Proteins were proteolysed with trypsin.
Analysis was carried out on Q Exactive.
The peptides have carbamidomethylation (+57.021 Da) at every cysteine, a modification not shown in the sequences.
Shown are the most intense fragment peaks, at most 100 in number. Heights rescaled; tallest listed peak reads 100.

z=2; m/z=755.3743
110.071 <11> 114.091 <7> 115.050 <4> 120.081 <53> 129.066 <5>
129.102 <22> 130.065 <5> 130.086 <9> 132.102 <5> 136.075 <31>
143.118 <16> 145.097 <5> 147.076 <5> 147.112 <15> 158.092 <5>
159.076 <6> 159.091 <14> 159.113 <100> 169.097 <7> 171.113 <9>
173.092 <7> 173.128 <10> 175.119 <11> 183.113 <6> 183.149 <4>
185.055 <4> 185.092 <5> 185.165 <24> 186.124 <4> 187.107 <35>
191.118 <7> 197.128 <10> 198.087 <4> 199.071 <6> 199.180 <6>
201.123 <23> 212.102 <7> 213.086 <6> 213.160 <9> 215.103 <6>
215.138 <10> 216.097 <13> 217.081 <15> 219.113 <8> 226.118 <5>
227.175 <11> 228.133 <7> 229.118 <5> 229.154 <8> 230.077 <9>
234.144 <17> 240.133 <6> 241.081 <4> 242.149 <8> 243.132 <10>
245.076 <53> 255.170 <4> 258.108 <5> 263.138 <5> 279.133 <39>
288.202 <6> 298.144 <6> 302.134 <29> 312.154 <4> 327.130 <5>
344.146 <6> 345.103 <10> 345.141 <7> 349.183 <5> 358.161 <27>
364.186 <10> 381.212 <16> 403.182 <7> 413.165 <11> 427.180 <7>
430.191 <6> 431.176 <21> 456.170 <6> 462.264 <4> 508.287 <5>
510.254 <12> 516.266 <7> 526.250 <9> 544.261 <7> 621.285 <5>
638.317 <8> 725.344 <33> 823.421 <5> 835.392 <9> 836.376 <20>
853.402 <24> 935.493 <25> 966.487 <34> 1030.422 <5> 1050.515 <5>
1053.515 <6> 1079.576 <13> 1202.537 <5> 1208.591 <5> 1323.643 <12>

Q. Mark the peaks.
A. 147.11 [y1+ +K] | 234.14 [y2+ +S] | 381.21 [y3+ +F] | 510.25 [y4+ +E] | 638.32 [y5+ +Q] | 725.34 [y6+ +S] | 853.40 [y7+ +Q] | 966.49 [y8+ +L] | 1079.58 [y9+ +L] | 1323.64 [y11+ +DE] | 187.11 [b2+ +SV] | 302.13 [b3+ +D] | 431.18 [b4+ +E] | 544.26 [b5+ +L] | 129.10 [y1-H2O+] | 130.09 [y1-NH3+] | 364.19 [y3-NH3+] | 621.29 [y5-NH3+] | 835.39 [y7-H2O+] | 836.38 [y7-NH3+] | 169.10 [b2-H2O+] | 413.17 [b4-H2O+] | 526.25 [b5-H2O+] | 159.11 [a2+] | 403.18 [a4+] | 516.27 [a5+] | 198.09 [internal QS-H2O] | 199.18 [internal LL-CO] | 215.10 [internal VD] | 215.14 [internal EL-CO] | 216.10 [internal QS] | 217.08 [internal DE-CO] | 227.18 [internal LL] | 242.15 [internal LQ] | 243.13 [internal EL] | 245.08 [internal DE] | 258.11 [internal QE] | 327.13 [internal SQE-H2O] | 344.15 [internal VDE] | 345.14 [internal SQE] | 358.16 [internal DEL] | 120.08 [imm. F]

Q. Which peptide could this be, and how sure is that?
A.
- SVDELLQSQEFSK (99%)

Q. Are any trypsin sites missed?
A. There are none.

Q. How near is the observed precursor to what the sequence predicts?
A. Computed m/z 755.3752, giving -1.2 ppm error.